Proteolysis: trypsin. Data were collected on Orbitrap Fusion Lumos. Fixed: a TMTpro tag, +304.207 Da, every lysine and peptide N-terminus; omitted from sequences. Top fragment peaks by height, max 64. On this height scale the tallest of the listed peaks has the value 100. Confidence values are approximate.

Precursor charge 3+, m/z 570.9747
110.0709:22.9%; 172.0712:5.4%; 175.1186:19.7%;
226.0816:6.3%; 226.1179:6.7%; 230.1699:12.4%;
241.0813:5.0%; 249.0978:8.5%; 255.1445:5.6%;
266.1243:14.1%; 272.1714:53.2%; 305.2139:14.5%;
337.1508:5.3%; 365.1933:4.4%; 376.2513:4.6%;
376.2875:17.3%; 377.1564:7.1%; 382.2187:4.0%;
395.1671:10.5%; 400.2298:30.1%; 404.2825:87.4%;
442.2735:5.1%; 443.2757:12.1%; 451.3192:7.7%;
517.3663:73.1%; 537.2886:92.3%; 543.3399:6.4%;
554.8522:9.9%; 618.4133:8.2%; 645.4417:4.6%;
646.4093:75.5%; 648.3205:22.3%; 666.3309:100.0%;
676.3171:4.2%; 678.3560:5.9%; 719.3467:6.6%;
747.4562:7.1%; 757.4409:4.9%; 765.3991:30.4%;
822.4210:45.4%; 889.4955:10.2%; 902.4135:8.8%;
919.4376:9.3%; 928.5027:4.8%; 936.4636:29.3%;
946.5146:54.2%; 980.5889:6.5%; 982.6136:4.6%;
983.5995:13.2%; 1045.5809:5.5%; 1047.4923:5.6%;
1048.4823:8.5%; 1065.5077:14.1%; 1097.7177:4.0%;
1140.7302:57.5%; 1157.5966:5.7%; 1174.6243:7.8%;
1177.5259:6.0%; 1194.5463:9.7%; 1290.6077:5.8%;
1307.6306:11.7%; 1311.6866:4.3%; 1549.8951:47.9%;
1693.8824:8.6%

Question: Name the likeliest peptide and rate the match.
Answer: VLEENGVEHQPR
Confidence in the match: 0.99

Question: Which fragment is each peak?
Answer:
- 666.3309: y5
- 537.2886: y4
- 404.2825: b1
- 646.4093: b3
- 517.3663: b2
- 946.5146: b6
- 272.1714: y2
- 822.4210: y7
- 765.3991: y6
- 400.2298: y3
- 936.4636: y8
- 110.0709: imm(H)
- 648.3205: y5-H2O
- 175.1186: y1
- 376.2875: a1
- 305.2139: whole tag
- 266.1243: int HQ
- 1065.5077: y9
- 1307.6306: y11
- 395.1671: int EHQ
- 889.4955: b5
- 1194.5463: y10
- 919.4376: y8-NH3
- 1048.4823: y9-NH3
- 618.4133: a3
- 1174.6243: b8
- 377.1564: int EHQ-H2O
- 226.1179: int QP
- 1177.5259: y10-NH3
- 1290.6077: y11-NH3
- 1157.5966: b8-NH3
- 1047.4923: y9-H2O
- 255.1445: y2-NH3
- 1045.5809: b7
- 172.0712: int NG
- 757.4409: b4-H2O
- 928.5027: b6-H2O
- 1311.6866: b9
- 382.2187: y3-H2O

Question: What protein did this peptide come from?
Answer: Oxysterol-binding protein-related protein 3 (Osbpl3, Q9DBS9), residues 810 to 821.

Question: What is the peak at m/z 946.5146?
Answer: m/z: 946.5146 | Ion: b6 | Description: the first 6 residues (VLEENG), charge 1+

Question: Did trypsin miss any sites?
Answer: Zero missed sites.